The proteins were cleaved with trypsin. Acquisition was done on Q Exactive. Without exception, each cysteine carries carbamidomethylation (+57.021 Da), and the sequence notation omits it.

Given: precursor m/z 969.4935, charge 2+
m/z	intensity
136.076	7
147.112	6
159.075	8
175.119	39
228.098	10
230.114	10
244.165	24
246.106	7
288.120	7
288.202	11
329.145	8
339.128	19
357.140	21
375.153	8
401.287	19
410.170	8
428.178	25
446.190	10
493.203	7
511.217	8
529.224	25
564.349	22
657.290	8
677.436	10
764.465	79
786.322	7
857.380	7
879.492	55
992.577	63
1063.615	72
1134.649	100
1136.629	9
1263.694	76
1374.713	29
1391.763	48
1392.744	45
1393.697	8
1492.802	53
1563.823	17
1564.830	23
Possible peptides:
1) TGSEATQEAALDSLYLLR, probability 0.99
Elemental formula: C83H136N22O31
Calculated monoisotopic mass: 1936.9742 Da
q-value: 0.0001
Precursor neutral mass: 1936.972 Da
Residues the ladder does not order: T1-G2
Peak annotations:
136.076	7	imm(Y)
147.112	6	unknown
159.075	8	b2
175.119	39	y1
228.098	10	b3-H2O
230.114	10	int TQ
244.165	24	unknown
246.106	7	b3
288.120	7	int SEA
288.202	11	y2
329.145	8	int QEA
339.128	19	unknown
357.140	21	b4-H2O
375.153	8	b4
401.287	19	y3
410.170	8	unknown
428.178	25	b5-H2O
446.190	10	b5
493.203	7	unknown
511.217	8	unknown
529.224	25	b6-H2O
564.349	22	y4
657.290	8	b7-H2O
677.436	10	y5
764.465	79	y6
786.322	7	b8-H2O
857.380	7	unknown
879.492	55	y7
992.577	63	y8
1063.615	72	y9
1134.649	100	y10
1136.629	9	unknown
1263.694	76	y11
1374.713	29	y12-NH3
1391.763	48	y12
1392.744	45	unknown
1393.697	8	unknown
1492.802	53	y13
1563.823	17	y14
1564.830	23	y14 isotope